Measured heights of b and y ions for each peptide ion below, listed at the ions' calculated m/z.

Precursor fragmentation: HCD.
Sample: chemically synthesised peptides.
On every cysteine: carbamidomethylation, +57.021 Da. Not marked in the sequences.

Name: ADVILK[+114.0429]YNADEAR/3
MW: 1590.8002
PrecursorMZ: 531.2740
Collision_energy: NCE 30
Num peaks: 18
175.1190 7 y1
187.0713 24 b2
246.1561 18 y2
286.1397 49 b3
375.1987 19 y3
399.2238 14 b4
490.2256 30 y4
512.3079 2 b5
540.7571 52 y8^2
561.2627 38 y5
597.2991 71 y9^2
653.8411 22 y10^2
675.3057 55 y6
703.3754 4 y11^2
754.4457 3 b6
838.3690 100 y7
1080.5068 22 y8
1193.5909 10 y9

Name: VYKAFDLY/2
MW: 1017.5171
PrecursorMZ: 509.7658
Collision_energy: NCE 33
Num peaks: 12
182.0812 100 y1
263.1390 8 b2
295.1652 12 y2
362.6869 6 b6^2
391.2340 3 b3
419.2289 7 b7^2
462.2711 8 b4
609.3395 9 b5
724.3665 36 b6
756.3926 32 y6
837.4505 13 b7
919.4560 17 y7

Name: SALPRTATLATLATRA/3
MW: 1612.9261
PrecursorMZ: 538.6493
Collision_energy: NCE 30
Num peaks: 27
159.0764 18 b2
246.1561 1 y2
266.1661 4 y5^2
272.1605 9 b3
316.6899 4 y6^2
347.2037 22 y3
399.7271 6 b8^2
418.2408 100 y4
456.2691 6 b9^2
491.7876 3 b10^2
525.3143 3 b5
531.3250 43 y5
542.3115 7 b11^2
623.3673 9 y12^2
632.3726 57 y6
634.3721 1 b13^2
671.8937 51 y13^2
697.3992 7 b7
703.4097 30 y7
728.4357 19 y14^2
762.9465 3 b15^2
763.9543 3 y15^2
798.4468 34 b8
816.4938 4 y8
911.5309 22 b9
982.5680 13 b10
1083.6157 7 b11

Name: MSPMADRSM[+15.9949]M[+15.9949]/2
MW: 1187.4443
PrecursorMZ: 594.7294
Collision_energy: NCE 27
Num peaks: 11
166.0532 9 y1
219.0798 5 b2
313.0887 1 y2
437.1668 1 y7^2
485.6932 100 y8^2
529.2092 8 y9^2
671.2487 4 y5
742.2858 14 y6
873.3263 10 y7
970.3791 15 y8
1057.4111 3 y9

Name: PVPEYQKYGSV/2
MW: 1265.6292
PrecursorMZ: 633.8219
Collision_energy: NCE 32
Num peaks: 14
118.0863 4 y1
197.1284 34 b2
205.1183 8 y2
262.1397 1 y3
294.1812 3 b3
423.2238 1 b4
425.2031 4 y4
535.7613 100 y9^2
553.2980 28 y5
585.2955 2 y10^2
681.3566 11 y6
844.4199 39 y7
973.4625 18 y8
1070.5153 46 y9